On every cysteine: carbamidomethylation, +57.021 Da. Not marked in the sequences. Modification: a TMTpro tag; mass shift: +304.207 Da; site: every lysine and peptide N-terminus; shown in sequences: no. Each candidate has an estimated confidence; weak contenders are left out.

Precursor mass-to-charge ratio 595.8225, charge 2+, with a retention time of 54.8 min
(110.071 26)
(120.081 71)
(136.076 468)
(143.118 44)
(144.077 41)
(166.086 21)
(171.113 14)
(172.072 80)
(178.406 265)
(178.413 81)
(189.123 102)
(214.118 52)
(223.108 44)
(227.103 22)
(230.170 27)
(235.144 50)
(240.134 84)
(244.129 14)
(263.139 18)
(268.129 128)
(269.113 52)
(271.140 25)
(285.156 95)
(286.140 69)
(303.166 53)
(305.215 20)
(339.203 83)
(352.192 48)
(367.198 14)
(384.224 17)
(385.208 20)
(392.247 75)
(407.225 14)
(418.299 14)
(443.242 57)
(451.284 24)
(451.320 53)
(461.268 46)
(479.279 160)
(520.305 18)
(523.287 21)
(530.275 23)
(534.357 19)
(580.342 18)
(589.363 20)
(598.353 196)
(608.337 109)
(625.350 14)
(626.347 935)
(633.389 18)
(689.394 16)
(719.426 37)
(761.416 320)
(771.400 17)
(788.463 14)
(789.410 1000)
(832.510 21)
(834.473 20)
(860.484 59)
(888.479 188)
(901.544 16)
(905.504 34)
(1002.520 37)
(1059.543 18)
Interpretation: SSFYVNGL
Certainty: high
Molecular formula: C49[13C]7H84N10[15N]2O16; Calculated monoisotopic mass: 1189.6304 Da; Intensity explained: 76%; Cleavages seen: 7 of 7; Taxon: Homo sapiens; Precursor neutral mass: 1189.630 Da; Order not shown by the fragments: none
Marked peaks: 189.123 is y2; 303.166 is y3; 392.247 is b1; 479.279 is b2; 626.347 is b3; 789.410 is b4; 888.479 is b5; 1002.520 is b6; 1059.543 is b7; 171.113 is y2-H2O; 285.156 is y3-H2O; 286.140 is y3-NH3; 384.224 is y4-H2O; 385.208 is y4-NH3; 461.268 is b2-H2O; 608.337 is b3-H2O; 771.400 is b4-H2O; 451.284 is a2; 598.353 is a3; 761.416 is a4; 860.484 is a5; 144.077 is NG-CO internal; 172.072 is NG internal; 214.118 is VN internal; 235.144 is YV-CO internal; 263.139 is YV internal; 271.140 is VNG internal; 120.081 is immonium F; 136.076 is immonium Y; 305.215 is cleaved tag

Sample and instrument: This one is from Homo sapiens. The sample: strain: HCT116; material: cell lysate; extract: soluble fraction after 48-58 °C heat gradient; multiplexed treatments: water control, O-acetyl-ADP-ribose, ADP-ribose, nicotinamide, NAD, AMP (1 mM each). Protein digestion was performed with trypsin. MS instrument: Orbitrap Fusion Lumos | fragmentation: HCD.